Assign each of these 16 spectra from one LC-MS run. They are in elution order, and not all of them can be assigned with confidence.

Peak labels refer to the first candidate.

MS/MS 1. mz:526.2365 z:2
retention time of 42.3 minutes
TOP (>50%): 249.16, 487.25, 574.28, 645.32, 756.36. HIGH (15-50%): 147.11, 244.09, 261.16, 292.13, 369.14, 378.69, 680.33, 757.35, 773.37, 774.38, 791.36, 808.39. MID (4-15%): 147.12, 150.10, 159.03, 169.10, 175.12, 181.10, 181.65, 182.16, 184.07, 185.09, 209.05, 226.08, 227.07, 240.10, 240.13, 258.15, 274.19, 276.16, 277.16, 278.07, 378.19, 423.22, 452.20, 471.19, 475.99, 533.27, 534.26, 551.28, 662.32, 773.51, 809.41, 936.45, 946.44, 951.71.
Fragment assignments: 147.11 y1, 276.16 y2, 423.22 y3, 551.28 y4, 680.33 y5, 808.39 y6, 936.45 y7, 244.09 b2, 258.15 y2-18, 533.27 y4-18, 534.26 y4-17, 662.32 y5-18, 791.36 y6-17, 226.08 b2-18, 227.07 b2-17
Leading candidate: DQQEQFEK (confidence 99%)
Probable co-eluting peptide: LYQASPEGGK (2+), giving 261.16 y3, 277.16 b2, 487.25 y5, 574.28 y6, 645.32 y7

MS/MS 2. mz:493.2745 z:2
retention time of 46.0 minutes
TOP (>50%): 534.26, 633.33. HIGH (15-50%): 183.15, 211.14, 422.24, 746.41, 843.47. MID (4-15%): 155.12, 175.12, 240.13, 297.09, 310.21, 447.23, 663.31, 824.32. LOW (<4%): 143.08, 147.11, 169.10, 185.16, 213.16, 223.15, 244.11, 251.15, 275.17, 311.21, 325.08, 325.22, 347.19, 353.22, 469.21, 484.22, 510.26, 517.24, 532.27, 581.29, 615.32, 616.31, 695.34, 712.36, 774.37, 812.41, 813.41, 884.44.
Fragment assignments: 175.12 y1, 447.23 y4, 534.26 y5, 633.33 y6, 746.41 y7, 843.47 y8, 422.24 y8^2, 143.08 b2, 240.13 b3, 353.22 b4, 517.24 y5-17, 615.32 y6-18, 325.22 a4, 169.10 int. AP, 183.15 int. PL-28, 185.16 int. LV-28, 211.14 int. PL, 213.16 int. LV, 310.21 int. PLV
Leading candidate: AAPLVSGNTR (confidence 99%)

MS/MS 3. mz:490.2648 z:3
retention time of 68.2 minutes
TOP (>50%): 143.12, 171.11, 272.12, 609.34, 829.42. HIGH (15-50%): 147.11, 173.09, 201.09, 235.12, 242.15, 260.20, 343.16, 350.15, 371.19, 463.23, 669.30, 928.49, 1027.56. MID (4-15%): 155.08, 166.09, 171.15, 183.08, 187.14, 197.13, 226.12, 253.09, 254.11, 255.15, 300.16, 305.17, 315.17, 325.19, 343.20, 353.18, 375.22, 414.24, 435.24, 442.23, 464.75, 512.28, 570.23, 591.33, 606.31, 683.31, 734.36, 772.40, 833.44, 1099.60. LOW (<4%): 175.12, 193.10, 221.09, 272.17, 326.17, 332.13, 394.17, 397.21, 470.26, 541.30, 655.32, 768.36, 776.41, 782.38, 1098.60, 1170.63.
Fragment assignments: 147.11 y1, 260.20 y2, 375.22 y3, 512.28 y4, 609.34 y5, 305.17 y5^2, 772.40 y6, 829.42 y7, 928.49 y8, 464.75 y8^2, 1027.56 y9, 1098.60 y10, 171.11 b2, 300.16 b3, 371.19 b4, 442.23 b5, 541.30 b6, 591.33 y5-18, 353.18 b4-18, 143.12 a2, 343.20 a4, 414.24 a5, 173.09 int. AE-28, 183.08 int. AE-18, 193.10 int. GY-28, 201.09 int. AE, 221.09 int. GY, 235.12 int. PH, 242.15 int. AAV, 253.09 int. HD, 254.11 int. AEA-18, 272.12 int. AEA, 343.16 int. AEAA, 350.15 int. PHD, 463.23 int. PHDI
Leading candidate: VAEAAVVGYPHDIK (confidence 99%)

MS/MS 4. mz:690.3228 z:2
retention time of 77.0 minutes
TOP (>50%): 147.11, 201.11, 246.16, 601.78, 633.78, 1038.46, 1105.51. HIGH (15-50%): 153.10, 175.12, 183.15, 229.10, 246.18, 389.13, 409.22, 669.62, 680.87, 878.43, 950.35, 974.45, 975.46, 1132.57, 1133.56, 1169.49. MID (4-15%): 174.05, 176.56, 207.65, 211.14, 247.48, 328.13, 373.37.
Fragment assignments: 147.11 y1, 246.18 y2, 878.43 y8, 1038.46 y9, 1169.49 y10, 633.78 y11^2, 211.14 b2, 950.35 b8, 974.45 y9-64, 183.15 a2, 389.13 int. PMC(cam), 975.46 y9-64+i
Leading candidate: IPMC(cam)EDGM(ox)IAVK (confidence 99%)

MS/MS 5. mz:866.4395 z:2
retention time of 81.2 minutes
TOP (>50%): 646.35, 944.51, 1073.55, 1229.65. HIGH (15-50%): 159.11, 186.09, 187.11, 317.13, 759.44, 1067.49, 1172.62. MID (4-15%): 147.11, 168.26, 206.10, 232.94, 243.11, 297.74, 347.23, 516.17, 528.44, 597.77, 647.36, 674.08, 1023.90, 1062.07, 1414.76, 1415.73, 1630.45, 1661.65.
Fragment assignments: 147.11 y1, 347.23 y3, 646.35 y6, 759.44 y7, 944.51 y9, 1073.55 y10, 1172.62 y11, 1229.65 y12, 187.11 b2, 159.11 a2, 186.09 int. GQ, 243.11 int. NQ, 317.13 int. MGQ
Leading candidate: SVMGQGVEGQIGNQSLK (confidence 99%)

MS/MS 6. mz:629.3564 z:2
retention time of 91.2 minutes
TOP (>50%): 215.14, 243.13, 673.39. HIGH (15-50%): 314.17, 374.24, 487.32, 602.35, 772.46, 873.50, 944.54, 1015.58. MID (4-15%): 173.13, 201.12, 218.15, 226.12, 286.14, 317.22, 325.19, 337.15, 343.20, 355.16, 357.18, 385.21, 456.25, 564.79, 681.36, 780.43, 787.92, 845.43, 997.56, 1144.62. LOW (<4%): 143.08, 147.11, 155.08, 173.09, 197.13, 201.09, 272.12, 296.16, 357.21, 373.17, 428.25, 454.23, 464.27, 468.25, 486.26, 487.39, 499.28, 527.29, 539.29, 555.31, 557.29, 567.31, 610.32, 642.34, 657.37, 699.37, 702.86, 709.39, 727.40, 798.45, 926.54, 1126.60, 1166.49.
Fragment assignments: 147.11 y1, 218.15 y2, 317.22 y3, 374.24 y4, 487.32 y5, 602.35 y6, 673.39 y7, 772.46 y8, 873.50 y9, 944.54 y10, 1015.58 y11, 1144.62 y12, 243.13 b2, 314.17 b3, 385.21 b4, 486.26 b5, 201.12 y2-17, 357.21 y4-17, 428.25 y9-18^2, 997.56 y11-18, 499.28 y11-18^2, 1126.60 y12-18, 296.16 b3-18, 468.25 b5-18, 567.31 b6-18, 215.14 a2, 143.08 int. AA, 155.08 int. AT-18, 173.09 int. AT, 201.09 int. EA, 272.12 int. EAA, 286.14 int. VAD, 343.20 int. AATV, 357.18 int. ADLG, 373.17 int. EAAT
Leading candidate: LEAATVADLGVAK (confidence 99%)

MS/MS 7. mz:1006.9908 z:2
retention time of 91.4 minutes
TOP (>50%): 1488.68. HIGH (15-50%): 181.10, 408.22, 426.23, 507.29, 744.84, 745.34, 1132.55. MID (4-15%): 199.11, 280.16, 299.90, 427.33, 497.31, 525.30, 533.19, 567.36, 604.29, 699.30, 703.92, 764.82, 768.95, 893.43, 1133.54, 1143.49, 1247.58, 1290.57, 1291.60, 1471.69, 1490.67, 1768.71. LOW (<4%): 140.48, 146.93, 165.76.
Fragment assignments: 604.29 y5, 1132.55 y11, 1247.58 y12, 1488.68 y15, 744.84 y15^2, 893.43 y18^2, 426.23 b5, 525.30 b6, 408.22 b5-18, 507.29 b6-18, 497.31 a6, 181.10 int. PT-18, 199.11 int. PT, 745.34 y15^2+i
Leading candidate: AGVPTVPGSDGGVESVEEAQK (confidence 90%)

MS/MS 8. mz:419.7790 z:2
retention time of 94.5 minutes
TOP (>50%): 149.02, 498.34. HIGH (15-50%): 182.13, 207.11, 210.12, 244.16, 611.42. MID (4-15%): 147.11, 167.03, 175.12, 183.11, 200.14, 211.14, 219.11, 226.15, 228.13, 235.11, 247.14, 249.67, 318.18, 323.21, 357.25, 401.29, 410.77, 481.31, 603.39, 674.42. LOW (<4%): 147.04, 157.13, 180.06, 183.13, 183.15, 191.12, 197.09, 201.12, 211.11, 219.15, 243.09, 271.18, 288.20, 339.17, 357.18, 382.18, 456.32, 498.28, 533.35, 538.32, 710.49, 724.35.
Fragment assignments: 175.12 y1, 288.20 y2, 401.29 y3, 498.34 y4, 249.67 y4^2, 611.42 y5, 710.49 y6, 228.13 b2, 271.18 y2-17, 481.31 y4-17, 210.12 b2-18, 211.11 b2-17, 323.21 b3-18, 533.35 b5-18, 200.14 a2, 410.77 p-18^2, 183.15 int. IP-28, 211.14 int. IP
Leading candidate: QVIPLLR (confidence 99%)

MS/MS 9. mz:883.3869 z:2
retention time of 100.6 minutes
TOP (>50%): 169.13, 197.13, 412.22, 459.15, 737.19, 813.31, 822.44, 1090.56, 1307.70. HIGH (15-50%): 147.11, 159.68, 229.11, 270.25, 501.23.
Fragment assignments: 147.11 y1, 822.44 y7, 229.11 b2
Leading candidate: LDM(ox)EEYM(ox)GYVENLK (confidence 60%); alternatively something else (confidence 40%)

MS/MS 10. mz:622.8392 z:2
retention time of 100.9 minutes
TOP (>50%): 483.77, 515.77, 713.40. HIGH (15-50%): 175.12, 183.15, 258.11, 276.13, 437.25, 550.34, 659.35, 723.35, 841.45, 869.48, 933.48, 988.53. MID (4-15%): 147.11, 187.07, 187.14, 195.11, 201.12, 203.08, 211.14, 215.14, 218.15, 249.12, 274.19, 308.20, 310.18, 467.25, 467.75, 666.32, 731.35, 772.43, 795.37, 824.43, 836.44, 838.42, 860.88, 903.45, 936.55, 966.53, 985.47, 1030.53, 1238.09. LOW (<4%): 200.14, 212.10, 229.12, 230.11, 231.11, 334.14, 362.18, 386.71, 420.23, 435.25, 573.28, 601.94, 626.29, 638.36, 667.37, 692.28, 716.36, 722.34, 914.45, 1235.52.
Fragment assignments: 147.11 y1, 218.15 y2, 626.29 y5, 723.35 y6, 362.18 y6^2, 836.44 y7, 933.48 y8, 467.25 y8^2, 1030.53 y9, 515.77 y9^2, 215.14 b2, 200.14 y2-18, 201.12 y2-17, 659.35 y6-64, 772.43 y7-64, 869.48 y8-64, 966.53 y9-64, 483.77 y9-64^2, 187.14 a2, 308.20 int. PPL, 467.75 y8^2+i
Leading candidate: LTPPLPNFM(ox)AK (confidence 99%)

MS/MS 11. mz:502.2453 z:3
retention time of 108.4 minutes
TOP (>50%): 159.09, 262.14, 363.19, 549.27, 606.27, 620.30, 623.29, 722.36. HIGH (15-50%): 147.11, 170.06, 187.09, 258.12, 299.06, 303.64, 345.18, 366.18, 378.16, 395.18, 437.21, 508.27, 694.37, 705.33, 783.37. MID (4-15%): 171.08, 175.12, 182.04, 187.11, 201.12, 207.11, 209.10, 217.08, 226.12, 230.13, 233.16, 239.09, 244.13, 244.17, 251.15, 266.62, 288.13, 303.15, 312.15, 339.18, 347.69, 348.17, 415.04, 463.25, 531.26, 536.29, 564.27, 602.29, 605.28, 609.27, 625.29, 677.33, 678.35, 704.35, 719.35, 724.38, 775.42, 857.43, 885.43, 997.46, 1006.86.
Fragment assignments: 147.11 y1, 262.14 y2, 363.19 y3, 549.27 y4, 620.30 y5, 783.37 y6, 997.46 y8, 258.12 b2, 395.18 b3, 508.27 b4, 623.29 b5, 312.15 b5^2, 722.36 b6, 885.43 b7, 244.13 y2-18, 345.18 y3-18, 531.26 y4-18, 266.62 y4-17^2, 602.29 y5-18, 605.28 b5-18, 303.15 b5-18^2, 704.35 b6-18, 230.13 a2, 694.37 a6, 857.43 a7, 209.10 int. AH, 217.08 int. TD, 251.15 int. HL, 288.13 int. WT, 366.18 int. HLD, 159.09 imm W
Leading candidate: WAHLDVYAWTDK (confidence 99%)

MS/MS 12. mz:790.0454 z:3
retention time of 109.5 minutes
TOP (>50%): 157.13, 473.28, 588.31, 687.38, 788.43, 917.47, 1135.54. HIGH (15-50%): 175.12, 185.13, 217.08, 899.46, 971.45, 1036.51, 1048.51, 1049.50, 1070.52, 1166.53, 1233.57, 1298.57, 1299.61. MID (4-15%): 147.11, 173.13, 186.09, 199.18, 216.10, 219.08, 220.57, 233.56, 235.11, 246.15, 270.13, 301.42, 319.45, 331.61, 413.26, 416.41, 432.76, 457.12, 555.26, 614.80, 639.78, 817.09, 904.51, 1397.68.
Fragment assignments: 175.12 y1, 246.15 y2, 473.28 y4, 588.31 y5, 687.38 y6, 788.43 y7, 917.47 y8, 1048.51 y9, 1135.54 y10, 1397.68 y12, 185.13 b2, 971.45 b9, 1070.52 b10, 1233.57 b11, 899.46 y8-18, 157.13 a2, 216.10 int. TN, 219.08 int. SM
Leading candidate: AITNFASHEVYSMETVDNIAR (confidence 99%)

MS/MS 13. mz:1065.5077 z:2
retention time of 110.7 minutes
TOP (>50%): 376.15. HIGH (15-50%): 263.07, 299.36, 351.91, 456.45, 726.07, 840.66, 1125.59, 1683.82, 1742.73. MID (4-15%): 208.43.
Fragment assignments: 1125.59 y10, 1683.82 y15, 263.07 b2, 376.15 b3
Leading candidate: M(ox)DIANEESVNSAVDHILEK (confidence 60%); alternatively something else (confidence 40%)

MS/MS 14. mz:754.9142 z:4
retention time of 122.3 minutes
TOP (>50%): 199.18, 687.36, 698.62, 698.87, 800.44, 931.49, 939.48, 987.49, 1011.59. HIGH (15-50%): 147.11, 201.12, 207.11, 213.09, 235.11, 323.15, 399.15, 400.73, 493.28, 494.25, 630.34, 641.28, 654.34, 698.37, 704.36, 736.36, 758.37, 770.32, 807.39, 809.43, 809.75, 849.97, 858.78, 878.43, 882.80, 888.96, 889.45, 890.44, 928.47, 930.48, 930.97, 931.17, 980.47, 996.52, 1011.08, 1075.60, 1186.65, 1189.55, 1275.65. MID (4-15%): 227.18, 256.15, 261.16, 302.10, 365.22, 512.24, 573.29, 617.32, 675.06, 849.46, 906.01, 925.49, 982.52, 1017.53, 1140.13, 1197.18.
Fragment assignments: 147.11 y1, 365.22 y3, 493.28 y4, 630.34 y5, 687.36 y6, 800.44 y7, 400.73 y7^2, 906.01 y16^2, 1011.08 y18^2, 1075.60 y19^2, 1140.13 y20^2, 698.37 y25^4, 227.18 b2, 201.12 y2-17, 199.18 a2, 302.10 int. DGE, 323.15 int. GHQ, 399.15 int. PDGE, 512.24 int. PDGEL, 641.28 int. PDGELE, 698.62 y25^4+i, 698.87 y25^4+2i, 1011.59 y18^2+i
Leading candidate: LIPDGELEEPLIIRPTSETIIGHQFAK (confidence 90%)

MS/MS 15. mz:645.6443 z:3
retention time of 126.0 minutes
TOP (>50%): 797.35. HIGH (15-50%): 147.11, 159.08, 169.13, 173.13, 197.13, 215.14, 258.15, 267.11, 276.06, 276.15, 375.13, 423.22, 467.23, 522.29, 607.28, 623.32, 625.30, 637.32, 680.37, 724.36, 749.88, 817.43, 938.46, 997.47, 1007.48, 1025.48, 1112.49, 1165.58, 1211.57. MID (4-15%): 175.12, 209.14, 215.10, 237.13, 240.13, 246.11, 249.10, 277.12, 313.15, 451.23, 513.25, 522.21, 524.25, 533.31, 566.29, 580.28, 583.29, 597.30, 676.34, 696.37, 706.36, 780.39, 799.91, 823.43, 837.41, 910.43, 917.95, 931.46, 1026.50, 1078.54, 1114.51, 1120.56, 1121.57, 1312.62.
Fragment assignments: 147.11 y1, 276.15 y2, 423.22 y3, 522.29 y4, 637.32 y5, 797.35 y6, 910.43 y7, 997.47 y8, 1112.49 y9, 1211.57 y10, 159.08 b2, 246.11 b3, 625.30 b6, 313.15 b6^2, 724.36 b7, 823.43 b8, 938.46 b9, 1025.48 b10, 513.25 b10^2, 258.15 y2-18, 607.28 b6-18, 706.36 b7-18, 1007.48 b10-18, 1120.56 b11-18, 597.30 a6, 696.37 a7, 209.14 int. HV-28, 215.10 int. VD, 237.13 int. HV, 249.10 int. EH-18, 267.11 int. EH, 276.06 int. C(cam)D, 277.12 int. FE, 375.13 int. C(cam)DV, 451.23 int. HVVD, 467.23 int. SLEH
Leading candidate: TGSLEHVVDSLC(cam)DVFEK (confidence 99%)

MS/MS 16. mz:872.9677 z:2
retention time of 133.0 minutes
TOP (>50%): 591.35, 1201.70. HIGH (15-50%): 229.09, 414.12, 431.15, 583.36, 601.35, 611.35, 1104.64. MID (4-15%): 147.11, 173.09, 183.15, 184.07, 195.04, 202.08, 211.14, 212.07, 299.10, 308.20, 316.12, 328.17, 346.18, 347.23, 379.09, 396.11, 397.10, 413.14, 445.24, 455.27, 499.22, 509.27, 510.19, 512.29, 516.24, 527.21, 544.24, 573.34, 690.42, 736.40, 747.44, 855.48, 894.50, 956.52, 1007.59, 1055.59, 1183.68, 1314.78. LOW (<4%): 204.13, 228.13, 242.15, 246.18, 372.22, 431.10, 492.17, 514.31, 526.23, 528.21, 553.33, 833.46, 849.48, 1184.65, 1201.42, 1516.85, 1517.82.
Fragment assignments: 147.11 y1, 246.18 y2, 347.23 y3, 591.35 y5, 690.42 y6, 747.44 y7, 894.50 y8, 1007.59 y9, 1104.64 y10, 1201.70 y11, 601.35 y11^2, 1314.78 y12, 1516.85 y14, 229.09 b2, 316.12 b3, 431.15 b4, 544.24 b5, 573.34 y5-18, 1183.68 y11-18, 212.07 b2-17, 299.10 b3-17, 413.14 b4-18, 414.12 b4-17, 526.23 b5-18, 527.21 b5-17, 183.15 int. LP-28, 184.07 int. NS-18, 202.08 int. NS, 211.14 int. LP, 308.20 int. LPP, 328.17 int. PFT-18, 346.18 int. PFT, 445.24 int. VPFT, 512.29 int. PPLFG, 514.31 int. PLFGV, 611.35 int. PPLFGV
Leading candidate: NNSDLPPLFGVPFTVK (confidence 99%)

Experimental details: Sample details: organism: Bdellovibrio bacteriovorus; material: cells; extract: whole cell extract; method: Q Exactive, HCD, 120 min gradient. Digestion protease: trypsin. Fragmented by HCD.